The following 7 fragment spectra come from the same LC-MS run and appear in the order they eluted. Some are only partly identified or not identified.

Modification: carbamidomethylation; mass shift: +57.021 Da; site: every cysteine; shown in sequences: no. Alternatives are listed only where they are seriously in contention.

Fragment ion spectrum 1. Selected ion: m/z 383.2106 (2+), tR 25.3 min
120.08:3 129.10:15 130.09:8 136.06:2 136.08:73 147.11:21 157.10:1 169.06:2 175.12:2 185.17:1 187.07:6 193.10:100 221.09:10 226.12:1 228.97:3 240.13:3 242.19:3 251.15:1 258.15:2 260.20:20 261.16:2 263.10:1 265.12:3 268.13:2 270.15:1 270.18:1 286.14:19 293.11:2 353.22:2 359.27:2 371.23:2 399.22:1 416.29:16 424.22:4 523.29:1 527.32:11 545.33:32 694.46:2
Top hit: GYEGVIK [0.85]
Chemical formula: C35H56N8O11
Mass error: -0.3 ppm
Bond coverage: 5 of 6
Observed mass: 764.407 Da
Peak assignments:
120.08 3 n/a
129.10 15 y1-H2O
130.09 8 y1-NH3
136.06 2 n/a
136.08 73 imm(Y)
147.11 21 y1
157.10 1 internal GV
169.06 2 internal EG-H2O
175.12 2 n/a
185.17 1 n/a
187.07 6 internal EG
193.10 100 a2
221.09 10 b2
226.12 1 n/a
228.97 3 n/a
240.13 3 n/a
242.19 3 y2-H2O
251.15 1 n/a
258.15 2 n/a
260.20 20 y2
261.16 2 n/a
263.10 1 n/a
265.12 3 internal YE-CO
268.13 2 internal EGV-H2O
270.15 1 n/a
270.18 1 internal GVI
286.14 19 internal EGV
293.11 2 internal YE
353.22 2 n/a
359.27 2 y3
371.23 2 n/a
399.22 1 internal EGVI
416.29 16 y4
424.22 4 n/a
523.29 1 n/a
527.32 11 y5-H2O
545.33 32 y5
694.46 2 n/a

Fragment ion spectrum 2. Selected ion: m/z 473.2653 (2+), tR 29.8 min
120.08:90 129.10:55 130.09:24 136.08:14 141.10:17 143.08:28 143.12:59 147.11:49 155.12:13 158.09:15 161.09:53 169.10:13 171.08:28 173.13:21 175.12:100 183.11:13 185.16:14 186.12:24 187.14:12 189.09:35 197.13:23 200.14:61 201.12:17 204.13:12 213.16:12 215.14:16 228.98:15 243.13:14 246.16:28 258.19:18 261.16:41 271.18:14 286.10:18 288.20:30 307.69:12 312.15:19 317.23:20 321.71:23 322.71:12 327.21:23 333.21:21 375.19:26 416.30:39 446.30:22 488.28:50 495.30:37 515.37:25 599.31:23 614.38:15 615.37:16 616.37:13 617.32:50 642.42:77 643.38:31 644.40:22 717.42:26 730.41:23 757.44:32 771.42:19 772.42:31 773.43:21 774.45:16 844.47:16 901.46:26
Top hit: TSDPVLSVK [0.95]
Chemical formula: C41H72N10O15
Mass error: -1.9 ppm
Bond coverage: 6 of 8
Observed mass: 944.516 Da
Peak assignments:
120.08 90 n/a
129.10 55 y1-H2O
130.09 24 y1-NH3
136.08 14 n/a
141.10 17 n/a
143.08 28 n/a
143.12 59 n/a
147.11 49 y1
155.12 13 n/a
158.09 15 n/a
161.09 53 a2
169.10 13 n/a
171.08 28 b2-H2O
173.13 21 n/a
175.12 100 n/a
183.11 13 n/a
185.16 14 n/a
186.12 24 n/a
187.14 12 n/a
189.09 35 b2
197.13 23 n/a
200.14 61 n/a
201.12 17 n/a
204.13 12 n/a
213.16 12 n/a
215.14 16 y4-NH3++
228.98 15 n/a
243.13 14 n/a
246.16 28 n/a
258.19 18 n/a
261.16 41 n/a
271.18 14 n/a
286.10 18 b3-H2O
288.20 30 n/a
307.69 12 n/a
312.15 19 internal DPV
317.23 20 n/a
321.71 23 y6++
322.71 12 n/a
327.21 23 n/a
333.21 21 y3
375.19 26 n/a
416.30 39 n/a
446.30 22 y4
488.28 50 n/a
495.30 37 n/a
515.37 25 n/a
599.31 23 n/a
614.38 15 n/a
615.37 16 n/a
616.37 13 n/a
617.32 50 n/a
642.42 77 y6
643.38 31 n/a
644.40 22 n/a
717.42 26 n/a
730.41 23 n/a
757.44 32 y7
771.42 19 n/a
772.42 31 n/a
773.43 21 n/a
774.45 16 n/a
844.47 16 y8
901.46 26 n/a

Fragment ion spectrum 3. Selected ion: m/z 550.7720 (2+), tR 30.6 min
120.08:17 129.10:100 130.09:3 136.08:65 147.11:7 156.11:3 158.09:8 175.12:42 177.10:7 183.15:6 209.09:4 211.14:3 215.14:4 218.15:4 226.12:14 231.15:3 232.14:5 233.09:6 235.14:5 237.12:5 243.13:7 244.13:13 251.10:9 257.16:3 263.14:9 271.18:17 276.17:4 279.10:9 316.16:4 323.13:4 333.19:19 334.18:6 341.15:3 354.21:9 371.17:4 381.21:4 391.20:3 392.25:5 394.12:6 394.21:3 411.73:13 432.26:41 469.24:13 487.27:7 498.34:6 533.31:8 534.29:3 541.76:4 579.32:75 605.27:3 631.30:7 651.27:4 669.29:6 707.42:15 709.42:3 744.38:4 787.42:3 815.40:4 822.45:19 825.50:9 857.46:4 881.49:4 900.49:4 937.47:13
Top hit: no confident match
Observed mass: 1099.529 Da

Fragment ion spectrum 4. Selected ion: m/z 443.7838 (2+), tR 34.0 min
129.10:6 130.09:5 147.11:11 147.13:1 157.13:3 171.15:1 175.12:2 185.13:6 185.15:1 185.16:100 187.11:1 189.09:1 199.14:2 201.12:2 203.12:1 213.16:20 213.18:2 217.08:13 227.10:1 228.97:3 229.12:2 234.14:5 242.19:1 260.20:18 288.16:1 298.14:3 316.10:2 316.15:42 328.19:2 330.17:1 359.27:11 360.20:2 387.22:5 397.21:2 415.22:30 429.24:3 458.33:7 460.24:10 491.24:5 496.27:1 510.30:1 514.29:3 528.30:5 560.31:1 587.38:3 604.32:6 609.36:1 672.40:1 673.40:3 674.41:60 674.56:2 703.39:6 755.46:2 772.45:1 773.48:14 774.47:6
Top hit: LVSEVVIK [0.99]
Chemical formula: C41H75N9O12
Mass error: -0.5 ppm
Bond coverage: 7 of 7
Observed mass: 885.553 Da
Peak assignments:
129.10 6 y1-H2O
130.09 5 y1-NH3
147.11 11 y1
147.13 1 n/a
157.13 3 n/a
171.15 1 internal VV-CO
175.12 2 n/a
185.13 6 n/a
185.15 1 n/a
185.16 100 a2
187.11 1 internal VS
189.09 1 internal SE-CO
199.14 2 internal VV
201.12 2 internal EV-CO
203.12 1 n/a
213.16 20 b2
213.18 2 n/a
217.08 13 internal SE
227.10 1 n/a
228.97 3 n/a
229.12 2 internal EV
234.14 5 n/a
242.19 1 y2-H2O
260.20 18 y2
288.16 1 n/a
298.14 3 internal VSE-H2O
316.10 2 n/a
316.15 42 internal VSE
328.19 2 internal EVV
330.17 1 n/a
359.27 11 y3
360.20 2 n/a
387.22 5 n/a
397.21 2 n/a
415.22 30 internal VSEV
429.24 3 b4
458.33 7 y4
460.24 10 n/a
491.24 5 n/a
496.27 1 n/a
510.30 1 b5-H2O
514.29 3 n/a
528.30 5 b5
560.31 1 n/a
587.38 3 y5
604.32 6 n/a
609.36 1 b6-H2O
672.40 1 n/a
673.40 3 n/a
674.41 60 y6
674.56 2 n/a
703.39 6 n/a
755.46 2 n/a
772.45 1 n/a
773.48 14 y7
774.47 6 n/a

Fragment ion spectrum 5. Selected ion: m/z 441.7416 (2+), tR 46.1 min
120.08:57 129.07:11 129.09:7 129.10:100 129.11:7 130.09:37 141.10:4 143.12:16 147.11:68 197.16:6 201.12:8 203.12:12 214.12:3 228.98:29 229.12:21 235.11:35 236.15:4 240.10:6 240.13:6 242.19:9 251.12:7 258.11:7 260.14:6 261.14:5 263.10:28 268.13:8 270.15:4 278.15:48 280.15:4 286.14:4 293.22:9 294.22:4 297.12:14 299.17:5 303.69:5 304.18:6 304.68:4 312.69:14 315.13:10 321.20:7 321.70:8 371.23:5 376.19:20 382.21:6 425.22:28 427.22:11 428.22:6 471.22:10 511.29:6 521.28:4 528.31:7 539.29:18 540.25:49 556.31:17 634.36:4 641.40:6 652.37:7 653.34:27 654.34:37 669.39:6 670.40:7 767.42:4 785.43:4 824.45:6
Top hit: no peptide assigned
Observed mass: 881.469 Da

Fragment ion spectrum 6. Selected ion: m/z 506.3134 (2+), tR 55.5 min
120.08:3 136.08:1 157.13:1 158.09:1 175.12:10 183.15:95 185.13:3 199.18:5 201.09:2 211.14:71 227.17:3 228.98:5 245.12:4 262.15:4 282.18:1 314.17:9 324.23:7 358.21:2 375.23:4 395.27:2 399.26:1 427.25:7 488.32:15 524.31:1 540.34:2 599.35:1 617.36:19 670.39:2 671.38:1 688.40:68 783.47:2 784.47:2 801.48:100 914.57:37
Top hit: no reliable match
Observed mass: 1010.612 Da

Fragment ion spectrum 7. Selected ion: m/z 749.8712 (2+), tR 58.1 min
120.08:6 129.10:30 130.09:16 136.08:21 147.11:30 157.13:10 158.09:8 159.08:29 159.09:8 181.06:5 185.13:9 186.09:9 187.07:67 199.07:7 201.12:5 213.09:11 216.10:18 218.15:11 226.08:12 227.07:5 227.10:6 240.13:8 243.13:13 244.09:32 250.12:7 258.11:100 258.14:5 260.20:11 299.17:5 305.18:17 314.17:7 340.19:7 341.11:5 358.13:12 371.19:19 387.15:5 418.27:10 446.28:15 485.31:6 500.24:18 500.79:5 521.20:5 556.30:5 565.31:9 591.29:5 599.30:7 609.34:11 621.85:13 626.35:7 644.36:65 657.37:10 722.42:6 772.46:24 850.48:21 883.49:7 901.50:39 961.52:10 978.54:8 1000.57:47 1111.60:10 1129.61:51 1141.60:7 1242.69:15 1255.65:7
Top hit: unknown
Observed mass: 1497.728 Da

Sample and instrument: Sample details: organism: Metallosphaera javensis; material: whole cells; treatment: none (host monoculture). The proteins underwent trypsin digestion. Acquisition: HCD on Orbitrap Exploris 480.